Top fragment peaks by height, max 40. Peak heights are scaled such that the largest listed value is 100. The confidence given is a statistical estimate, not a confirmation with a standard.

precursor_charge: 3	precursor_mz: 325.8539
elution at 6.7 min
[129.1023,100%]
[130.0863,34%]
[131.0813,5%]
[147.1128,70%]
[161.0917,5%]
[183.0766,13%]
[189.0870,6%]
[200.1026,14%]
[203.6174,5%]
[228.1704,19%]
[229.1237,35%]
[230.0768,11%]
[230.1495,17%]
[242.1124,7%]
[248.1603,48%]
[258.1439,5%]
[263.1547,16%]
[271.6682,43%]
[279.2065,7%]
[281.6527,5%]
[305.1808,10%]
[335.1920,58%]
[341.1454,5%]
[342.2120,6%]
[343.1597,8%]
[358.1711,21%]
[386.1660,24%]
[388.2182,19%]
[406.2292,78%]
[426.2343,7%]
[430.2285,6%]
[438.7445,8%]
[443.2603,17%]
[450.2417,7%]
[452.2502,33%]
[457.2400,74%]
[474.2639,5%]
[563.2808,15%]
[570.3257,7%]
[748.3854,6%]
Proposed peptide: VKNDIASTK
Chance of being right: 0.99
Mods: none | Chemical formula: C41H74N12O15 | Theoretical neutral mass: 974.5397 Da | Mass error: +0.2 ppm | Matched intensity: 73% | Bond coverage: 8 of 8 | Observed mass: 974.540 Da | Order taken from the database: none
Peak identities: 129.1023 [y1-H2O], 406.2292 [y4], 457.2400 [b4], 147.1128 [y1], 335.1920 [y3], 248.1603 [y2], 229.1237 [b4(2+)], 130.0863 [y1-NH3], 358.1711 [internal KND], 228.1704 [b2], 388.2182 [y4-H2O], 230.1495 [y2-H2O], 230.0768 [internal ND], 343.1597 [internal NDI], 438.7445 [y8(2+)], 570.3257 [b5], 342.2120 [b3], 748.3854 [y7], 430.2285 [y8-NH3(2+)], 189.0870 [internal ST], 203.6174 [y4(2+)], 161.0917 [internal ST-CO]

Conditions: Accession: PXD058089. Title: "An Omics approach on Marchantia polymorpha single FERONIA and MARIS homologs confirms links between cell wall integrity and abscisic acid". Species of origin: Marchantia polymorpha. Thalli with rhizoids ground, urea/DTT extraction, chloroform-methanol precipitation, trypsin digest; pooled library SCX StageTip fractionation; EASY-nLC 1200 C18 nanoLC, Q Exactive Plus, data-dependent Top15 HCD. Conditions of this sample: run type: fraction series; material: thallus with rhizoids; pooled conditions: Tak-1, Tak-2, Mpfer-1, Mpmri-1; extract: strong cation exchange fractionation; fraction: SCX fraction 6. Digestion was done with trypsin. The mass spectrometer used was Q Exactive Plus, with HCD as the fragmentation method.